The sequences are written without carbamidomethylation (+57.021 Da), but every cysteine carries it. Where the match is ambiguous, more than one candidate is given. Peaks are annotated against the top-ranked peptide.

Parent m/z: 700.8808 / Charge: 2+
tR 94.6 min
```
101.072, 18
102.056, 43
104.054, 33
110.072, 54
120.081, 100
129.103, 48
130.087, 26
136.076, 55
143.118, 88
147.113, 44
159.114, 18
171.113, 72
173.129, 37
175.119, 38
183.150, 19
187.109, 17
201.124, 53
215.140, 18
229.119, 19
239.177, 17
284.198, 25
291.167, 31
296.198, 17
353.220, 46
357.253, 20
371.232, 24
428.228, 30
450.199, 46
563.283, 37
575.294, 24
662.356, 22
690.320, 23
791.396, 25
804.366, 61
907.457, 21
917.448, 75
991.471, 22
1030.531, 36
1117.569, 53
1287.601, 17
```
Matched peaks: 120.081 (imm(F)), 143.118 (a2), 917.448 (y8), 171.113 (b2), 804.366 (y7), 110.072 (imm(H)), 1117.569 (y10), 201.124 (int LS), 129.103 (y1-18), 353.220 (b4-18), 147.113 (y1), 173.129 (int LS-28), 1030.531 (y9), 291.167 (y3), 428.228 (y4), 130.087 (y1-17), 284.198 (b3), 575.294 (y5), 371.232 (b4), 690.320 (y6), 187.109 (y2-17)
Assignment: GLLSLLNDFHSGK (prob. 99%)
Mods: none | Elemental formula: C63H101N17O19 | Calculated monoisotopic mass: 1399.7460 Da | Error: +0.8 ppm | Explained intensity: 66% | Backbone bonds with an ion: 10 of 12 | Protein: Coiled-coil domain-containing protein 28A (CCDC28A, Q8IWP9) | Position in protein: 181-193 | Precursor neutral mass: 1399.747 Da

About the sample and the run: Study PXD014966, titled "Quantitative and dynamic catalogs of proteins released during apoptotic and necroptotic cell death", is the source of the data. The origin of the sample is Homo sapiens. Conditions of this sample: time: 7 h; method: label-free. Peptides were generated by digestion with trypsin. The fragments were produced by HCD.